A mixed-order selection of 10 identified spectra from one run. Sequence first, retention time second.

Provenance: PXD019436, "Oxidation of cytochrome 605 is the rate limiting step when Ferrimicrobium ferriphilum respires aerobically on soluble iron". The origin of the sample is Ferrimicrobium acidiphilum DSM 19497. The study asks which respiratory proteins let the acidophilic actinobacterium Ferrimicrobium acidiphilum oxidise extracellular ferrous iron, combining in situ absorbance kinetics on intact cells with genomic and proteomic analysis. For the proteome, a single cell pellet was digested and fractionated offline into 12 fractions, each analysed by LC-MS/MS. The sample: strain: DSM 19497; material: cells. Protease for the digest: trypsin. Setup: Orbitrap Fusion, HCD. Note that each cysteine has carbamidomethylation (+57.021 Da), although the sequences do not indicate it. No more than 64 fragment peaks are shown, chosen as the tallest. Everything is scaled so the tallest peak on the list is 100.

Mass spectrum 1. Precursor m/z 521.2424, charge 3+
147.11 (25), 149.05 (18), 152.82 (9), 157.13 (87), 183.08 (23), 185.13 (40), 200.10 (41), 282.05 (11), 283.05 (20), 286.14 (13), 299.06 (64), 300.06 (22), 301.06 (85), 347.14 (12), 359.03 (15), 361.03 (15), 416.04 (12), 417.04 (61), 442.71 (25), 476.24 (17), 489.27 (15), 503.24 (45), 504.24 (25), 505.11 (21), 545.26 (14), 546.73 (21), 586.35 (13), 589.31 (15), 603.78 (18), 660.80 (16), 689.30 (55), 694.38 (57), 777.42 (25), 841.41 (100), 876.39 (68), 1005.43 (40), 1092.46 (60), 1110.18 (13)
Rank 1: ALGDLSEN[+0.9840]GDYHAAK
Certainty: very likely, 95%
Runners-up: none in contention
Peak identities: 147.11 is y1 | 157.13 is a2 | 185.13 is b2 | 286.14 is int(LGD) | 546.73 is y10²⁺ | 589.31 is y5 | 689.30 is y13²⁺ | 876.39 is y8 | 1005.43 is y9 | 1092.46 is y10
Eluted at 22.9 min

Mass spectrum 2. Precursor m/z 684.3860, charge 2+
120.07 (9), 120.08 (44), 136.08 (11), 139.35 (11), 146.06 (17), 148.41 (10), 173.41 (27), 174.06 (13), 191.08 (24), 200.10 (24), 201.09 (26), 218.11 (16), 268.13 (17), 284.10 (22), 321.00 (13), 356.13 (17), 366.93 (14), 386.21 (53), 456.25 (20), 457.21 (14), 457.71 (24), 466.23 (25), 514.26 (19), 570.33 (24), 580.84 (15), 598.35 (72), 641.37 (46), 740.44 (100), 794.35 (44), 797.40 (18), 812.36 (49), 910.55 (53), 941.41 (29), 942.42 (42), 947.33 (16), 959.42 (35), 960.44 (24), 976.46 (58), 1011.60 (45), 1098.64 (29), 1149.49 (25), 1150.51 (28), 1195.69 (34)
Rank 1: ATPSTGIVAAIPNR
Certainty: near certain, 99%
Runners-up: none in contention
Peak identities: 386.21 is y3 | 456.25 is int(PSTGI) | 570.33 is y5 | 598.35 is y12²⁺ | 641.37 is y6 | 740.44 is y7 | 910.55 is y9 | 1011.60 is y10 | 1098.64 is y11 | 1195.69 is y12
Eluted at 28.0 min

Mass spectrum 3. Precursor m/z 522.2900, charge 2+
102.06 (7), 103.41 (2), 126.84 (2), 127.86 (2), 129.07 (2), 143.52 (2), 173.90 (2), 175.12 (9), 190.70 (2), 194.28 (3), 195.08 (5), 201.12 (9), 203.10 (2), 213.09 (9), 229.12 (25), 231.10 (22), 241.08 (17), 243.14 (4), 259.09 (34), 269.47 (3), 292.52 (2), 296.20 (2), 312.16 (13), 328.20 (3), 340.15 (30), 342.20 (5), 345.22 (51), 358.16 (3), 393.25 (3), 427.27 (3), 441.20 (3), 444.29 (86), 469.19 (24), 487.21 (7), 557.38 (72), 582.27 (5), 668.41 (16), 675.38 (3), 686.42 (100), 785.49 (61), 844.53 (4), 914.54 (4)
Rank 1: EEVEIVGLR
Certainty: near certain, 99%
Runners-up: none in contention
Peak identities: 102.06 is a1 | 175.12 is y1 | 201.12 is int(EV-CO) | 229.12 is int(EV) | 231.10 is a2 | 241.08 is b2-H2O | 243.14 is int(EI) | 259.09 is b2 | 328.20 is y3-NH3 | 340.15 is b3-H2O | 342.20 is int(VEI) | 345.22 is y3 | 358.16 is b3 | 393.25 is y7²⁺ | 427.27 is y4-NH3 | 444.29 is y4 | 469.19 is b4-H2O | 487.21 is b4 | 557.38 is y5 | 582.27 is b5-H2O | 668.41 is y6-H2O | 686.42 is y6 | 785.49 is y7 | 914.54 is y8
Eluted at 31.3 min

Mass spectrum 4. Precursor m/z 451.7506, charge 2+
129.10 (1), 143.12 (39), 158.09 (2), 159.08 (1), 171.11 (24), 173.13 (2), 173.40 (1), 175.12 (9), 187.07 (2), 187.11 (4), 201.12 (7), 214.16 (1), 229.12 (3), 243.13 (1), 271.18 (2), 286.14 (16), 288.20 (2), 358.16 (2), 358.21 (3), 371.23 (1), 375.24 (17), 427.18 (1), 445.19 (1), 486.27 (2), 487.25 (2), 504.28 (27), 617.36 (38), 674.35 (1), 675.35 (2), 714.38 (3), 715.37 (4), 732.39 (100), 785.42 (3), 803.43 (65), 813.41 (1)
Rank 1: VADLQ[+0.9840]SLR
Certainty: near certain, 99%
Runners-up: none in contention
Peak identities: 143.12 is a2 | 158.09 is y1-NH3 | 159.08 is int(AD-CO) | 171.11 is b2 | 173.13 is int(SL-CO) | 175.12 is y1 | 187.07 is int(AD) | 201.12 is int(SL) | 229.12 is int(DL) | 243.13 is int(LQ[+0.9840]) | 271.18 is y2-NH3 | 286.14 is b3 | 288.20 is y2 | 358.16 is int(DLQ[+0.9840]) | 358.21 is y3-NH3 | 375.24 is y3 | 445.19 is int(DLQ[+0.9840]S) | 486.27 is y4-H2O | 487.25 is y4-NH3 | 504.28 is y4 | 617.36 is y5 | 714.38 is y6-H2O | 715.37 is y6-NH3 | 732.39 is y6 | 785.42 is y7-H2O | 803.43 is y7
Eluted at 25.5 min

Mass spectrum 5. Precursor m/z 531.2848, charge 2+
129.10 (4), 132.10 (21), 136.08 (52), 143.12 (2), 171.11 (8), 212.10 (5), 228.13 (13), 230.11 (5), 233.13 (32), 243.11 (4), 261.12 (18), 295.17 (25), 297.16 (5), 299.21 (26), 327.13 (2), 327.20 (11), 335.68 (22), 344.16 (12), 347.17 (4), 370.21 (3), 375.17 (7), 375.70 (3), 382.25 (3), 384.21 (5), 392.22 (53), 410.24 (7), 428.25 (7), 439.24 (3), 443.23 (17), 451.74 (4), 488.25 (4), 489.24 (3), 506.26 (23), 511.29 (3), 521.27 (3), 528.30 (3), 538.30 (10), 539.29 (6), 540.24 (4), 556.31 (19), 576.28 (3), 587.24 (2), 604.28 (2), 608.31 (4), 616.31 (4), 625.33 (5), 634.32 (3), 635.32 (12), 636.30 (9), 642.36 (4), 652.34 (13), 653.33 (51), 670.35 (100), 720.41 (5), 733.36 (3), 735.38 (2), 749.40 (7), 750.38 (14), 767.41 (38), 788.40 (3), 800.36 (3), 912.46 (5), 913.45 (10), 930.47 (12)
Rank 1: LGGVTQNPYL
Certainty: near certain, 99%
Runners-up: none in contention
Peak identities: 132.10 is y1 | 136.08 is Y immonium | 143.12 is a2 | 171.11 is b2 | 212.10 is int(NP) | 228.13 is b3 | 230.11 is int(TQ) | 233.13 is int(PY-CO) | 243.11 is int(QN) | 261.12 is int(PY) | 295.17 is y2 | 299.21 is a4 | 327.20 is b4 | 344.16 is int(TQN) | 375.17 is int(NPY) | 392.22 is y3 | 410.24 is b5-H2O | 428.25 is b5 | 443.23 is int(VTQN) | 488.25 is y4-H2O | 489.24 is y4-NH3 | 506.26 is y4 | 538.30 is b6-H2O | 539.29 is b6-NH3 | 556.31 is b6 | 634.32 is y5 | 642.36 is a7 | 652.34 is b7-H2O | 653.33 is b7-NH3 | 670.35 is b7 | 749.40 is b8-H2O | 750.38 is b8-NH3 | 767.41 is b8 | 912.46 is b9-H2O | 913.45 is b9-NH3 | 930.47 is b9
Eluted at 33.4 min

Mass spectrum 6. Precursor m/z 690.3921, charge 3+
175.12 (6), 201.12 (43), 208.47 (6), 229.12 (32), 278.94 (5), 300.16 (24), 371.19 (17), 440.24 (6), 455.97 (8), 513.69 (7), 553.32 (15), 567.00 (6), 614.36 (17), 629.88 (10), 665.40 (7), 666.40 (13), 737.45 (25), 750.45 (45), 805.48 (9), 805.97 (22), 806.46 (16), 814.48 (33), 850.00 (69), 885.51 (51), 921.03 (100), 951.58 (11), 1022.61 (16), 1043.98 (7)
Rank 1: DIAAAQGLAHVATIAILQHR
Certainty: near certain, 99%
Runners-up: none in contention
Peak identities: 175.12 is y1 | 201.12 is a2 | 229.12 is b2 | 300.16 is b3 | 371.19 is b4 | 440.24 is y3 | 553.32 is y4 | 614.36 is y18³⁺ | 629.88 is y11²⁺ | 666.40 is y5 | 737.45 is y6 | 750.45 is y14²⁺ | 805.48 is y15-H2O²⁺ | 805.97 is y15-NH3²⁺ | 806.46 is b17-H2O²⁺ | 814.48 is y15²⁺ | 850.00 is y16²⁺ | 885.51 is y17²⁺ | 921.03 is y18²⁺ | 951.58 is y8 | 1022.61 is y9
Eluted at 39.2 min

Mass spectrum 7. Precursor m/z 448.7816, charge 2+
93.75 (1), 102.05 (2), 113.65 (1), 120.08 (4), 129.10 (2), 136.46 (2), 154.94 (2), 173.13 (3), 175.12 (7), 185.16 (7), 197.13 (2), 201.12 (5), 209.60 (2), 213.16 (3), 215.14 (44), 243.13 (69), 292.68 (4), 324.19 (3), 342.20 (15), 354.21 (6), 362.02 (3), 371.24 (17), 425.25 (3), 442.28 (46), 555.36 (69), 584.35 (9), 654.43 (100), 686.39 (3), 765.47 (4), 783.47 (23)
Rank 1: LEVLAPVR
Certainty: near certain, 99%
Runners-up: none in contention
Peak identities: 102.05 is E immonium | 175.12 is y1 | 185.16 is int(VL-CO) | 197.13 is int(PV) | 213.16 is int(VL) | 215.14 is a2 | 243.13 is b2 | 324.19 is b3-H2O | 342.20 is b3 | 354.21 is y3-NH3 | 371.24 is y3 | 425.25 is y4-NH3 | 442.28 is y4 | 555.36 is y5 | 654.43 is y6 | 783.47 is y7
Eluted at 27.8 min

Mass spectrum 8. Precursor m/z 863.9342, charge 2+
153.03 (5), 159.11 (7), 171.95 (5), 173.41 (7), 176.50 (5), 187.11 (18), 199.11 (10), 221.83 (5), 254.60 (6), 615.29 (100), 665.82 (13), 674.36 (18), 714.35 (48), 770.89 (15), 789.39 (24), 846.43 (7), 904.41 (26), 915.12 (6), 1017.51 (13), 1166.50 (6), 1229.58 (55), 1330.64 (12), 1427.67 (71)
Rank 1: SVIPTPDIDN[+0.9840]GQVQSR
Certainty: near certain, 98%
Runners-up: none in contention
Peak identities: 159.11 is a2 | 187.11 is b2 | 199.11 is int(PT) | 615.29 is y11²⁺ | 665.82 is y12²⁺ | 674.36 is y6 | 714.35 is y13²⁺ | 770.89 is y14²⁺ | 789.39 is y7 | 904.41 is y8 | 1017.51 is y9 | 1229.58 is y11 | 1330.64 is y12 | 1427.67 is y13
Eluted at 30.3 min

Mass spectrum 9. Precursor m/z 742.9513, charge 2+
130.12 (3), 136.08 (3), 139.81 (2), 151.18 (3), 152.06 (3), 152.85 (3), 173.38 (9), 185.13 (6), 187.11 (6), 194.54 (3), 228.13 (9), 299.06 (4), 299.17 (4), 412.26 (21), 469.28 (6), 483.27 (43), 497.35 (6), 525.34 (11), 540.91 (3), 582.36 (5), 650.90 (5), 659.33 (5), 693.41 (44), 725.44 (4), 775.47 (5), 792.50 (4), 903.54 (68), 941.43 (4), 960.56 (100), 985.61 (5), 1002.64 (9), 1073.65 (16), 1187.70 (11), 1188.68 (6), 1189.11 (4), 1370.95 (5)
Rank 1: LAINLGPLPLPPGGR
Certainty: near certain, 99%
Runners-up: none in contention
Peak identities: 185.13 is b2 | 228.13 is int(IN) | 299.17 is int(AIN) | 412.26 is b4 | 483.27 is y5 | 497.35 is a5 | 525.34 is b5 | 582.36 is b6 | 650.90 is y13²⁺ | 693.41 is y7 | 775.47 is b8-NH3 | 792.50 is b8 | 903.54 is y9 | 960.56 is y10 | 985.61 is b10-NH3 | 1002.64 is b10 | 1073.65 is y11 | 1187.70 is y12
Eluted at 40.8 min

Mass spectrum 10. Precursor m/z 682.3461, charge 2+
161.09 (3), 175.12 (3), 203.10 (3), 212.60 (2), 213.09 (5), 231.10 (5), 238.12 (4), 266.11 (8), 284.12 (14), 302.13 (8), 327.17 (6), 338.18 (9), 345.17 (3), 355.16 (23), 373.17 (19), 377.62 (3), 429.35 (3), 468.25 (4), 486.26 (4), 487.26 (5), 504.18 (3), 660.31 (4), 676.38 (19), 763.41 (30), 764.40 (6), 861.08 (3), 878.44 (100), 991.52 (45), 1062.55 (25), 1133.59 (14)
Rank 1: ETAAIN[+0.9840]SPQIYR
Certainty: near certain, 99%
Runners-up: none in contention
Peak identities: 175.12 is y1 | 203.10 is a2 | 213.09 is b2-H2O | 231.10 is b2 | 284.12 is b3-H2O | 302.13 is b3 | 338.18 is y2 | 345.17 is a4 | 355.16 is b4-H2O | 373.17 is b4 | 468.25 is b5-H2O | 486.26 is b5 | 487.26 is y8-H2O²⁺ | 676.38 is y5 | 763.41 is y6 | 878.44 is y7 | 991.52 is y8 | 1062.55 is y9 | 1133.59 is y10
Eluted at 27.4 min